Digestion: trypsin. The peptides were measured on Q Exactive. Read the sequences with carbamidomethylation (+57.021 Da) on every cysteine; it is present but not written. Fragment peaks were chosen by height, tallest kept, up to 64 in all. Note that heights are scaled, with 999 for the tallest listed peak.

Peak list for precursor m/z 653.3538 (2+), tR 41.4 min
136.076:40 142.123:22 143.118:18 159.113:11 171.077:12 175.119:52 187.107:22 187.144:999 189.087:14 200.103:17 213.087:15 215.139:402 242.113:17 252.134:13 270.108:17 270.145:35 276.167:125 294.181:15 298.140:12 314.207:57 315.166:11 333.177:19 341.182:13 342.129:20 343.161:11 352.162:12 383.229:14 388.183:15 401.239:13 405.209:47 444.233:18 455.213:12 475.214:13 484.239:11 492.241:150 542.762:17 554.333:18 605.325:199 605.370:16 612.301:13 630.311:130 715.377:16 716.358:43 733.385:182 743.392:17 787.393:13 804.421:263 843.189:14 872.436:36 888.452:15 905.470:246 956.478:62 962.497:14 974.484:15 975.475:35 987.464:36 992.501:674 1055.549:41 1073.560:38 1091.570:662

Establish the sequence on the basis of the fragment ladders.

Neutral mass 1304.693 Da (precursor m/z 653.3538, 2+).

Reading from the C-terminal end, the y series starts at water plus a proton (19.018):
y1 175.119: +156.101 = R
y2 276.167: +101.048 = T
y3 405.209: +129.042 = E
y4 492.241: +87.032 = S
y5 605.325: +113.084 = L/I
y6 733.385: +128.060 = Q
y7 804.421: +71.036 = A
y8 905.470: +101.049 = T
y9 992.501: +87.031 = S
y10 1091.570: +99.069 = V
Interval from the last y ion to the full peptide (MH+): 214.13 = a gap (could be L/I + T, in either order)

b ions read from the N-terminal end; the starting point is a proton (1.007):
b2 215.139: +214.132 = a gap (could be L/I + T, in either order)
b3 314.207: +99.068 = V
b4 401.239: +87.032 = S

The steps fix <gap 214.132>VSTAQLSETR, where a mass stands for residues that they leave open. L stands for leucine or isoleucine, which have the same mass.

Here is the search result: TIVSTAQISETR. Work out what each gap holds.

Gap 214.132 -> TI (214.132)
Peptide mass: 1304.694 Da (calculated).

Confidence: 0.99
Identified fragments: 175.119 is y(1), 276.167 is y(2), 405.209 is y(3), 492.241 is y(4), 605.325 is y(5), 733.385 is y(6), 804.421 is y(7), 905.470 is y(8), 992.501 is y(9), 1091.570 is y(10), 215.139 is b(2), 314.207 is b(3), 401.239 is b(4), 388.183 is y(3)-NH3, 475.214 is y(4)-NH3, 715.377 is y(6)-H2O, 716.358 is y(6)-NH3, 787.393 is y(7)-NH3, 444.233 is y(8)-H2O 2+, 974.484 is y(9)-H2O, 975.475 is y(9)-NH3, 1073.560 is y(10)-H2O, 383.229 is b(4)-H2O, 187.144 is a(2), 159.113 is VS-CO internal, 171.077 is ST-H2O internal, 187.107 is VS internal, 189.087 is ST internal, 200.103 is AQ internal